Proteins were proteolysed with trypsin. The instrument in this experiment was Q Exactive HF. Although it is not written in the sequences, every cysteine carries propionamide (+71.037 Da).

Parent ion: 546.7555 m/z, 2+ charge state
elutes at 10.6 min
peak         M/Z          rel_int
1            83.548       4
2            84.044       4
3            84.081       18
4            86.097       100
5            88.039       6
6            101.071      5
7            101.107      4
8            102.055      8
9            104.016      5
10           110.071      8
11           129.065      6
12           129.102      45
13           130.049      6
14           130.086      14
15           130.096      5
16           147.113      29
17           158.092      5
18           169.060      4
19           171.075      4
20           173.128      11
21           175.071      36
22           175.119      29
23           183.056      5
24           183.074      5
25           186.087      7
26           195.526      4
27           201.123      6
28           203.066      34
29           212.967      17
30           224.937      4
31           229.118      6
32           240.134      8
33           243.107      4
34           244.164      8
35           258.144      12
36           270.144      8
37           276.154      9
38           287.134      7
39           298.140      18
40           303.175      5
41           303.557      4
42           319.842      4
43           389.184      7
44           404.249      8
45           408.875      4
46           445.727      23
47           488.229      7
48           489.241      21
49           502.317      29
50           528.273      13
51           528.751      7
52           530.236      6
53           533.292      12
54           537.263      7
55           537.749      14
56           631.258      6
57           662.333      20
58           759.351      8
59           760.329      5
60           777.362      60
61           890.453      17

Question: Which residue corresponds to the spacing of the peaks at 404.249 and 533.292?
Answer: Between the peaks lies a gap of 129.043, matching glutamate (E), for which the residue mass is 129.043.

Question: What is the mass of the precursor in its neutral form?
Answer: First m/z − 1.00728, then × 2: 1091.496 Da.

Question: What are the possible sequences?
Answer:
- DSLDEEKEK [firm, 99%]

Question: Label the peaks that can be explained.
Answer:
* 84.044 = imm E-H2O
* 84.081 = imm K-NH3
* 86.097 = imm L/I
* 88.039 = a1
* 101.107 = imm K
* 102.055 = imm E
* 129.102 = y1-H2O
* 130.086 = y1-NH3
* 147.113 = y1
* 173.128 = internal SL-CO
* 175.071 = a2
* 201.123 = internal SL
* 203.066 = b2
* 229.118 = internal LD
* 258.144 = y2-H2O
* 276.154 = y2
* 298.140 = b3-H2O
* 389.184 = y6++
* 404.249 = y3
* 445.727 = y7++
* 489.241 = y8++
* 533.292 = y4
* 537.749 = precursor-H2O++
* 662.333 = y5
* 759.351 = y6-H2O
* 760.329 = y6-NH3
* 777.362 = y6
* 890.453 = y7

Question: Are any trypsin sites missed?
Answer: Yes, 1: after K7.